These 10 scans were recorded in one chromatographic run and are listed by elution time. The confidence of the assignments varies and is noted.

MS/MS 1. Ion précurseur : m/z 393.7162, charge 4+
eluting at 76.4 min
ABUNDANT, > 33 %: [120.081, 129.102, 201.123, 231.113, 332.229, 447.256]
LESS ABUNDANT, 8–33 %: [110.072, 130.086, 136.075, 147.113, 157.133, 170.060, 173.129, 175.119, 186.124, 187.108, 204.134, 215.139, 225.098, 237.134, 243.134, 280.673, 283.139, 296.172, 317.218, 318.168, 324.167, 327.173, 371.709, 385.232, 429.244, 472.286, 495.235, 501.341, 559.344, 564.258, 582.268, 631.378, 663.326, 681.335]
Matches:
1) EFVHSVIEALN[Deamidated]GKK | 0.90
Elemental formula: C71H114N18O22
Annotated peaks:
| m/z | ion |
|---|---|
| 110.072 | H immonium |
| 120.081 | F immonium |
| 129.102 | y_1-H2O |
| 130.086 | y_1-NH3 |
| 147.113 | y_1 |
| 280.673 | y_5++ |
| 324.167 | VHS internal |
| 332.229 | y_3 |
| 371.709 | y_7-H2O++ |
| 429.244 | y_4-H2O |
| 447.256 | y_4 |
| 495.235 | b_4-H2O |
| 582.268 | b_5-H2O |
| 631.378 | y_6 |
| 681.335 | b_6-H2O |

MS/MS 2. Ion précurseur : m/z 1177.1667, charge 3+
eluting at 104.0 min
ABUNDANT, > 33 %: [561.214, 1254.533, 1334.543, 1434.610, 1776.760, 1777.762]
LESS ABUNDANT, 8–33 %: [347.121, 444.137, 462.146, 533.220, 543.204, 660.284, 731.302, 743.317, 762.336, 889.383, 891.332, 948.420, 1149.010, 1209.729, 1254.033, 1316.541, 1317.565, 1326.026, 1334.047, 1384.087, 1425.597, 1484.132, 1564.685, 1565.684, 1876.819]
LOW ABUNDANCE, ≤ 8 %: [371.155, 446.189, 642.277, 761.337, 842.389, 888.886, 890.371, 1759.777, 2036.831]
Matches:
1) DSSGDVVTVC[Carbamidomethyl]PDSATC[Carbamidomethyl]VPDTFSGSHWGC[Carbamidomethyl]C[Carbamidomethyl]PLR at M+3 | 0.90
Elemental formula: C145H220N42O53S4
Annotated peaks:
| m/z | ion |
|---|---|
| 347.121 | b_4 |
| 371.155 | PDSA internal |
| 444.137 | b_5-H2O |
| 462.146 | b_5 |
| 533.220 | a_6 |
| 543.204 | b_6-H2O |
| 561.214 | b_6 |
| 642.277 | b_7-H2O |
| 660.284 | b_7 |
| 743.317 | b_8-H2O |
| 761.337 | b_8 |
| 762.336 | y_6 |
| 842.389 | b_9-H2O |
| 888.886 | y_15++ |
| 889.383 | y_15++ isotope |
| 948.420 | y_7 |
| 1254.033 | y_22++ |
| 1254.533 | y_22++ isotope |
| 1334.047 | y_23++ |
| 1334.543 | y_23++ isotope |
| 1425.597 | y_25-NH3++ |
| 1564.685 | y_13 |
| 1565.684 | y_13 isotope |
| 1776.760 | y_15 |
| 1777.762 | y_15 isotope |

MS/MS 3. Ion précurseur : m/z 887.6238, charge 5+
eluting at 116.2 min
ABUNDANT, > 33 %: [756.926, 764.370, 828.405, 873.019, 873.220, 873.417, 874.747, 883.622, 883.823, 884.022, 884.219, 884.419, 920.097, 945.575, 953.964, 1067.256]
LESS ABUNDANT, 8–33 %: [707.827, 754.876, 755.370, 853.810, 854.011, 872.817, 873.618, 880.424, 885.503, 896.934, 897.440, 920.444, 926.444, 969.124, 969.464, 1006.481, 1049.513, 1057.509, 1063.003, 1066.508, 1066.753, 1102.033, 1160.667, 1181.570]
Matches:
1) APGFDDRHNLYQLFHYLN[Deamidated]HWNHFGSC[Carbamidomethyl]YRPAALNIMR at M+2 | 0.50
2) APGFDDRHNLYQLFHYLNHWNHFGSC[Carbamidomethyl]YRPAALNIMR at M+3 | 0.20
3) APGFDDRHNLYQLFHYLNHWN[Deamidated]HFGSC[Carbamidomethyl]YRPAALNIMR at M+2 | 0.10
4) other | 0.20
Deamidation and a 13C precursor both add about 1 Da.
Annotated peaks under the best match:
| m/z | ion |
|---|---|
| 707.827 | b_12++ |
| 754.876 | y_13++ |
| 755.370 | b_13-H2O++ |
| 764.370 | b_13++ |
| 828.405 | y_14++ |
| 873.019 | y_35^5 |
| 873.220 | y_35^5 isotope |
| 873.417 | y_35^5 2nd isotope |
| 873.618 | y_35^5 3rd isotope |
| 883.622 | p-H2O^5 |
| 883.823 | p-NH3^5 |
| 884.022 | p-NH3^5 isotope |
| 884.219 | p-NH3^5 2nd isotope |
| 884.419 | p-NH3^5 3rd isotope |
| 885.503 | y_8 |
| 896.934 | y_15++ |
| 897.440 | b_15-H2O++ |
| 920.097 | y_22+++ |
| 926.444 | b_22+++ |
| 953.964 | y_16++ |
| 969.124 | y_23+++ |
| 969.464 | y_23+++ isotope |
| 1049.513 | y_25+++ |
| 1102.033 | b_18++ |

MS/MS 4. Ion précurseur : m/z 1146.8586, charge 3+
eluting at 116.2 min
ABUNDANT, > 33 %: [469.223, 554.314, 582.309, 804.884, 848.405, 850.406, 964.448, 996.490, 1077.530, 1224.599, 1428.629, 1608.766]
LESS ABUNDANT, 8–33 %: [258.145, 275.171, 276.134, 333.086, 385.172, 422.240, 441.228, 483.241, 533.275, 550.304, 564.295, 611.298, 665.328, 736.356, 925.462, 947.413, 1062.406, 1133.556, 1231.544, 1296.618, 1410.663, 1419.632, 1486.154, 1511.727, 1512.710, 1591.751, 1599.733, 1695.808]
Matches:
1) VTMHLPANIGDYTDFYSSEYHATNVGTMFR at M+1 | 0.90
Elemental formula: C153H221N39O48S2
Annotated peaks:
| m/z | ion |
|---|---|
| 258.145 | VGT internal |
| 441.228 | a_4 |
| 469.223 | b_4 |
| 483.241 | TMHL internal |
| 554.314 | a_5 |
| 564.295 | b_5-H2O |
| 582.309 | b_5 |
| 611.298 | y_5 |
| 925.462 | y_8 |
| 996.490 | y_9 |
| 1133.556 | y_10 |
| 1296.618 | y_11 |
| 1419.632 | y_25-H2O++ |
| 1428.629 | y_25++ |
| 1512.710 | y_13 |
| 1599.733 | y_14 |

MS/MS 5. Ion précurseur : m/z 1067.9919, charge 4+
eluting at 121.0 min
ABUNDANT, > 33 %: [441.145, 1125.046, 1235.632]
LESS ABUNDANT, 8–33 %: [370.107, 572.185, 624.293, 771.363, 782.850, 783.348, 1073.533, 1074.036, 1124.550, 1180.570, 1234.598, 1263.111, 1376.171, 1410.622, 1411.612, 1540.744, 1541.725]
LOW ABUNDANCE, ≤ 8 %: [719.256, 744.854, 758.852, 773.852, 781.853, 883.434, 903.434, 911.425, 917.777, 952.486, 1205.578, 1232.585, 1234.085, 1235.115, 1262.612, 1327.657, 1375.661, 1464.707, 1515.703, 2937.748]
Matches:
1) GC[Carbamidomethyl]HLGVFPSYYEPWGYTRAEC[Carbamidomethyl]TVMGIPSVTTNLSGFGR at M+2 | 0.60
2) other | 0.40
Annotated peaks:
| m/z | ion |
|---|---|
| 624.293 | b_6 |
| 771.363 | b_7 |
| 952.486 | y_9 |
| 1235.632 | y_12 |
| 1410.622 | b_12 |

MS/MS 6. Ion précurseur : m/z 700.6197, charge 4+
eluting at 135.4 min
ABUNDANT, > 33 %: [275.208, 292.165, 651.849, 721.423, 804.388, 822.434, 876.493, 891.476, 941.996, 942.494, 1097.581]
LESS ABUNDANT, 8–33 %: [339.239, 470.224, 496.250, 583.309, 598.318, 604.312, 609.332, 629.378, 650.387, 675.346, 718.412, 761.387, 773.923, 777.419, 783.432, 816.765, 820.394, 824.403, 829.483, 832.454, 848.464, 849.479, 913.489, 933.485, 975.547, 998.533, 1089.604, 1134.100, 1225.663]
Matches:
1) [Carbamyl]-YKPTAAEITSENVKEFVQAFLDKK | 0.30
2) other | 0.70
Annotated peaks:
| m/z | ion |
|---|---|
| 275.208 | y_2 |
| 470.224 | PTAAE internal |
| 583.309 | PTAAEI internal |
| 604.312 | b_5 |
| 650.387 | y_5 |
| 675.346 | b_6 |
| 721.423 | y_6 |
| 783.432 | y_13++ |
| 804.388 | b_7 |
| 822.434 | y_22+++ |
| 832.454 | y_7-NH3 |
| 849.479 | y_7 |
| 891.476 | y_15++ |
| 933.485 | y_16-NH3++ |
| 941.996 | y_16++ |
| 942.494 | y_16++ isotope |
| 998.533 | y_17++ |
| 1134.100 | y_20++ |

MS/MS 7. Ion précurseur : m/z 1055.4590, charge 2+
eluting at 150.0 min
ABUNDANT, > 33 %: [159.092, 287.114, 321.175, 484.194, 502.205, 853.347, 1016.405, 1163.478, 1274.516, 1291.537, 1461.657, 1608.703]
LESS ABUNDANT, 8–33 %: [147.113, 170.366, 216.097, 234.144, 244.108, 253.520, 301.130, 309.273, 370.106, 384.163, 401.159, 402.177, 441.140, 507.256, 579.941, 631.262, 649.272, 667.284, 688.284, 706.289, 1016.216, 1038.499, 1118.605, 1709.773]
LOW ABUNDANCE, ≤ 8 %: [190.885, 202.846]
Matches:
1) [Carbamyl]-GWNTFGLQFYGEC[Carbamidomethyl]WSSK | 0.80
2) other | 0.20
Annotated peaks:
| m/z | ion |
|---|---|
| 147.113 | y_1 |
| 159.092 | W immonium |
| 216.097 | NT internal |
| 234.144 | y_2 |
| 287.114 | b_2 |
| 301.130 | WN internal |
| 321.175 | y_3 |
| 384.163 | WNT-H2O internal |
| 401.159 | b_3 |
| 402.177 | WNT internal |
| 484.194 | b_4-H2O |
| 502.205 | b_4 |
| 507.256 | y_4 |
| 631.262 | b_5-H2O |
| 649.272 | b_5 |
| 667.284 | y_5 |
| 688.284 | b_6-H2O |
| 706.289 | b_6 |
| 853.347 | y_7 |
| 1016.405 | y_8 |
| 1163.478 | y_9 |
| 1274.516 | y_10-NH3 |
| 1291.537 | y_10 |
| 1461.657 | y_12 |
| 1608.703 | y_13 |
| 1709.773 | y_14 |

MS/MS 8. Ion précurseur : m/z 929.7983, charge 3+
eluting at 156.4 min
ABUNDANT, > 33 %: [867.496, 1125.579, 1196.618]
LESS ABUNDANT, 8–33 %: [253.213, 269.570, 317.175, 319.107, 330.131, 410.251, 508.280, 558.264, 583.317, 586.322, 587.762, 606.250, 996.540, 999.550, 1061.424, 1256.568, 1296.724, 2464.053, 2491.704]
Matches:
1) SAC[Carbamidomethyl]WSPDGSILVFAVAEEPALYYLK at M+1 | 0.90
Elemental formula: C130H192N28O38S
Annotated peaks:
| m/z | ion |
|---|---|
| 319.107 | b_3 |
| 330.131 | AEE internal |
| 586.322 | y_4 |
| 867.496 | y_7 |
| 996.540 | y_8 |
| 1061.424 | b_10 |
| 1125.579 | y_9 |
| 1196.618 | y_10 |

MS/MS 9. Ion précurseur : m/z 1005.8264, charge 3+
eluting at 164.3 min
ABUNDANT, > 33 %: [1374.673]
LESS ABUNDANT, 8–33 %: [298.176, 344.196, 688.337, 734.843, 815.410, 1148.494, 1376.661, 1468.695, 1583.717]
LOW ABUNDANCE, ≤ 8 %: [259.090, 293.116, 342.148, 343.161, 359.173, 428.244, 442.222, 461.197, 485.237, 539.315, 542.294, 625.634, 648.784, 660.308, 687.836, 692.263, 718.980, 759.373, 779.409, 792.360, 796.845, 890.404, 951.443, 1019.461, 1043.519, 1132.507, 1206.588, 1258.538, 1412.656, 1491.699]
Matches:
1) QMVVSDVM[Oxidation]EEFLTIPAYEVLC[Carbamidomethyl]NPSPK at M+3 | 0.90
Elemental formula: C133H210N30O43S3
Annotated peaks:
| m/z | ion |
|---|---|
| 342.148 | b_3-NH3 |
| 359.173 | b_3 |
| 428.244 | y_4 |
| 542.294 | y_5 |
| 660.308 | b_6 |
| 687.836 | y_12++ |
| 688.337 | y_12++ isotope |
| 759.373 | b_7 |
| 815.410 | y_7 |
| 1043.519 | y_9 |
| 1206.588 | y_10 |
| 1374.673 | y_12 |

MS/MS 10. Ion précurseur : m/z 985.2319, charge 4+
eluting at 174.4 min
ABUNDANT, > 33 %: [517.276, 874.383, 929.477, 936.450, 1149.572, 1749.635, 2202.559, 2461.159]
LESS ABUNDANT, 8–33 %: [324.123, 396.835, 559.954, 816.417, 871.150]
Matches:
1) AAGVC[Carbamidomethyl]LMLLAQC[Carbamidomethyl]C[Carbamidomethyl]EDAIVQPVLEFVNVNFASPSWK at M+1 | 0.45
2) AAGVC[Carbamidomethyl]LMLLAQC[Carbamidomethyl]C[Carbamidomethyl]EDAIVQ[Deamidated]PVLEFVNVNFASPSWK | 0.10
3) AAGVC[Carbamidomethyl]LMLLAQ[Deamidated]C[Carbamidomethyl]C[Carbamidomethyl]EDAIVQPVLEFVNVNFASPSWK | 0.05
4) other | 0.40
Deamidation and a 13C precursor both add about 1 Da.
Annotated peaks under the best match:
| m/z | ion |
|---|---|
| 517.276 | y_4 |
| 816.417 | b_8 |
| 929.477 | b_9 |
| 936.450 | y_8 |
| 1149.572 | y_10 |

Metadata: The sample comes from Nematostella vectensis. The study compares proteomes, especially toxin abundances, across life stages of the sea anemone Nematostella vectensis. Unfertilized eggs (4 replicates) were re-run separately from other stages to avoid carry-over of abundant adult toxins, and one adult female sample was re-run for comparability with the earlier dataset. Cleavage enzyme: trypsin. Peptides were fragmented with HCD and the spectra were recorded on Q Exactive.